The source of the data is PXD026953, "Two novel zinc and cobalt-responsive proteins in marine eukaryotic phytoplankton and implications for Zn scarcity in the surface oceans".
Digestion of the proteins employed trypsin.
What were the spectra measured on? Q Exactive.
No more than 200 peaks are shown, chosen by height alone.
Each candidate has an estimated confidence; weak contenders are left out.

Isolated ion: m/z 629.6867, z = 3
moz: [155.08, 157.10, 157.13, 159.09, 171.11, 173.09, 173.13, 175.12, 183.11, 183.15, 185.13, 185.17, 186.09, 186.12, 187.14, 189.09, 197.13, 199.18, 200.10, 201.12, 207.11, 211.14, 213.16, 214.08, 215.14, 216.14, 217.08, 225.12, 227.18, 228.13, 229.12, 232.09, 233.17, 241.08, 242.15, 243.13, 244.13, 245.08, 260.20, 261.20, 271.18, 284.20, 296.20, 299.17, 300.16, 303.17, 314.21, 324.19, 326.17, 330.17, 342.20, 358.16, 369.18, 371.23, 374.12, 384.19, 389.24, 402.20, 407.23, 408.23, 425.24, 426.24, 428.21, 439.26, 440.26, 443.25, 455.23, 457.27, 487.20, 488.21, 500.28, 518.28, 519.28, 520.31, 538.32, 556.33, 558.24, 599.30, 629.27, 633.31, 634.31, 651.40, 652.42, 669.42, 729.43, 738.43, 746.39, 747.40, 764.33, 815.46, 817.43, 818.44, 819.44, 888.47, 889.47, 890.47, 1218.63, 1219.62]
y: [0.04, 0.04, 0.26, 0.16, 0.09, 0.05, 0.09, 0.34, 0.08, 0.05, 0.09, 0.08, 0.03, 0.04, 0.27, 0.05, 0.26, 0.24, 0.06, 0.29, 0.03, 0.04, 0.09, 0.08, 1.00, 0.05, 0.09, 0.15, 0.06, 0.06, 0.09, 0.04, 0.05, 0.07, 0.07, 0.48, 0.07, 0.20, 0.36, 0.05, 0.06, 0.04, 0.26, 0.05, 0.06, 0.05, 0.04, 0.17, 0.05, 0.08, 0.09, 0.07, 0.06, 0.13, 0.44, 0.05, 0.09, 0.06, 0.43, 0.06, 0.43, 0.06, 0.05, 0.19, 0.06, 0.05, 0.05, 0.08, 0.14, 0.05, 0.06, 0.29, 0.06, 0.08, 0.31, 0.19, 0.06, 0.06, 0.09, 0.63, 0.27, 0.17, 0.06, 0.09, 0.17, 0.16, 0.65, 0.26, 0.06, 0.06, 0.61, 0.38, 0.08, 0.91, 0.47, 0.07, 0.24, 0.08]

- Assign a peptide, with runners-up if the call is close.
  ELVTLISSGVAAIDEELK [90%]

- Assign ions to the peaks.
  260.20 -> y2, 389.24 -> y3, 518.28 -> y4, 633.31 -> y5, 746.39 -> y6, 817.43 -> y7, 888.47 -> y8, 1218.63 -> y12, 243.13 -> b2, 342.20 -> b3, 443.25 -> b4, 556.33 -> b5, 669.42 -> b6, 371.23 -> y3-H2O, 500.28 -> y4-H2O, 225.12 -> b2-H2O, 324.19 -> b3-H2O, 425.24 -> b4-H2O, 538.32 -> b5-H2O, 651.40 -> b6-H2O, 215.14 -> a2, 314.21 -> a3, 157.10 -> GV internal, 157.13 -> AI-CO internal, 171.11 -> VA internal, 173.13 -> VT-CO internal, 183.11 -> VT-H2O internal, 185.13 -> AI internal, 185.17 -> LV-CO internal, 199.18 -> LI-CO internal, 201.12 -> VT internal, 213.16 -> LV internal, 214.08 -> SSG-H2O internal, 217.08 -> DE-CO internal, 227.18 -> LI internal, 228.13 -> GVA internal, 229.12 -> ID internal, 232.09 -> SSG internal, 242.15 -> VAA internal, 244.13 -> SGV internal, 245.08 -> DE internal, 299.17 -> GVAA internal, 300.16 -> AID internal, 358.16 -> IDE internal, 374.12 -> DEE internal, 487.20 -> IDEE internal, 216.14 -> a2 13C, 261.20 -> y2 13C, 488.21 -> IDEE internal 13C, 519.28 -> y4 13C, 634.31 -> y5 13C, 747.40 -> y6 13C, 818.44 -> y7 13C, 819.44 -> y7 13C2, 889.47 -> y8 13C, 890.47 -> y8 13C2

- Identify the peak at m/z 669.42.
  The peak at m/z 669.42 is b6: the first 6 residues (ELVTLI), charge 1+.

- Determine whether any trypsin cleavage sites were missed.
  No missed cleavages.